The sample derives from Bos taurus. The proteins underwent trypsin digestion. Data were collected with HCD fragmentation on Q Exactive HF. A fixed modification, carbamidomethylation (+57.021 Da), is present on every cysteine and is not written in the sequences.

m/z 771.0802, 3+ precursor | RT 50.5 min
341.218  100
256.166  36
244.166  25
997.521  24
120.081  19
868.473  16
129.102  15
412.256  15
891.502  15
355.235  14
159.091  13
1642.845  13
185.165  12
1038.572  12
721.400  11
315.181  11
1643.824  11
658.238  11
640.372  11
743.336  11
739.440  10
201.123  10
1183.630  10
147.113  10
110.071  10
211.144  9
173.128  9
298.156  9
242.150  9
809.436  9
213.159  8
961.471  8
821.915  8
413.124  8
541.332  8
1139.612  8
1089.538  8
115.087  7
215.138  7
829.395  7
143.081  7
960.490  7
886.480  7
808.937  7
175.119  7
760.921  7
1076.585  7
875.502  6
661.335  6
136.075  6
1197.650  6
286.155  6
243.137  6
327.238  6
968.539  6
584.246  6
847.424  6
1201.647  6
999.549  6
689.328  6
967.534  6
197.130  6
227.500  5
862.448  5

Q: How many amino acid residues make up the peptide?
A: It has 22 residues.

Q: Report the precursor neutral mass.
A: With 1.00728 as the proton mass, (m/z − 1.00728) × 3 = 2310.219 Da.

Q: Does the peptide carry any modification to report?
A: No, there is none to report.

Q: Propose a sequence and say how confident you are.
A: AAIVWKPGGSFSIEEVEVAPPK
Confidence in the match: confident
Close rivals: -

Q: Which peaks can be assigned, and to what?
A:
| m/z | ion |
|---|---|
| 147.113 | y1+ |
| 244.166 | y2+ |
| 341.218 | y3+ |
| 412.256 | y4+ |
| 640.372 | y6+ |
| 739.440 | y7+ |
| 868.473 | y8+ |
| 997.521 | y9+ |
| 1197.650 | y11+ |
| 1642.845 | y16+ |
| 821.915 | y16++ |
| 143.081 | b2+ |
| 256.166 | b3+ |
| 355.235 | b4+ |
| 967.534 | b10+ |
| 1201.647 | b12+ |
| 129.102 | y1-H2O+ |
| 1076.585 | y20-NH3++ |
| 1183.630 | b12-H2O+ |
| 115.087 | a2+ |
| 327.238 | a4+ |
| 173.128 | internal-SI-CO |
| 185.165 | internal-IV-CO |
| 201.123 | internal-SI |
| 213.159 | internal-IV |
| 215.138 | internal-IE-CO |
| 243.137 | internal-IE |
| 286.155 | internal-VW |
| 315.181 | internal-WK |
| 120.081 | Imm-F |
| 159.091 | Imm-W |
| 968.539 | b10+ isotope |

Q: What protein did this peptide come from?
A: Alcohol dehydrogenase 6 (class V) (ADH6, A0ABI0P400), residues 12 to 33.

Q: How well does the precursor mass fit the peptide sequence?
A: The mass error is -3.1 ppm, as the calculated m/z is 771.0826.

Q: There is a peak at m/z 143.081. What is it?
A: The ion at m/z 143.081 is b2+, corresponding to the first 2 residues (AA), charge 1+.